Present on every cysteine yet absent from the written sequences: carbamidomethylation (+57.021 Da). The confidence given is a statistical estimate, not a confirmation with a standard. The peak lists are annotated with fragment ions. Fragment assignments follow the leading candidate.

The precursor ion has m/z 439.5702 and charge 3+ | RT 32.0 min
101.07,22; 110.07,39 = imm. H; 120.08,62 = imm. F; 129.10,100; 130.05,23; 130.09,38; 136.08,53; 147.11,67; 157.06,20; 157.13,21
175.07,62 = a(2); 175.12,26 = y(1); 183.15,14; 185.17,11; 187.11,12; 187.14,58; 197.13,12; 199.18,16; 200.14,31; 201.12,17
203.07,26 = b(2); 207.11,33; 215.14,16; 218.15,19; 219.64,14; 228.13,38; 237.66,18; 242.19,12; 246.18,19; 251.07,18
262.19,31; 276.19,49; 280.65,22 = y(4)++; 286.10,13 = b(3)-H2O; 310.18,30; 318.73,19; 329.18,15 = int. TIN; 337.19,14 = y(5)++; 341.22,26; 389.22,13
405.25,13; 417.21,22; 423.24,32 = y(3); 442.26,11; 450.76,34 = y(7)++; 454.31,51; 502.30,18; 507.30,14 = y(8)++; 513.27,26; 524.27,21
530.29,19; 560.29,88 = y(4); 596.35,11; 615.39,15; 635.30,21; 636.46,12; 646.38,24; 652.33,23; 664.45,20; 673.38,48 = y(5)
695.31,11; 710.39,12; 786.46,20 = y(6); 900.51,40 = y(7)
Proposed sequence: DSTINLIHTFR
P(correct): 0.99
Alternative assignments: -
Mods: none
Elemental formula: C58H93N17O18
Theoretical neutral mass: 1315.6884 Da
Matched intensity: 32%
Bond coverage: 8 of 10
Neutral mass: 1315.689 Da
Stretches of unproven order: D1-S2, T9-F10
Probably mixed in: LKYPLLSDLNHQIAK, 4+, precursor 439.01. Ions: y(1) (147.11) | y(2) (218.15) | b(2) (242.19) | b(3) (405.25) | b(4) (502.30) | y(5) (596.35) | b(5) (615.39) | y(6) (710.39)

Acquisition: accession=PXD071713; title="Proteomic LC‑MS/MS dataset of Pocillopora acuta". Species of origin: Pocillopora acuta. Pools of 10 larvae extracted with TFA and neutralised with Tris, reduced (TCEP), alkylated (chloroacetamide), trypsin-digested and C18-desalted. NanoLC on CSH C18 with a 45 min gradient, Q Exactive HF, positive ESI, Top20 DDA. The sample: material: whole larvae (pool of 10); time: planula larva. The proteins were cleaved with trypsin. The fragmentation method was HCD, and the measurements were made on Q Exactive HF.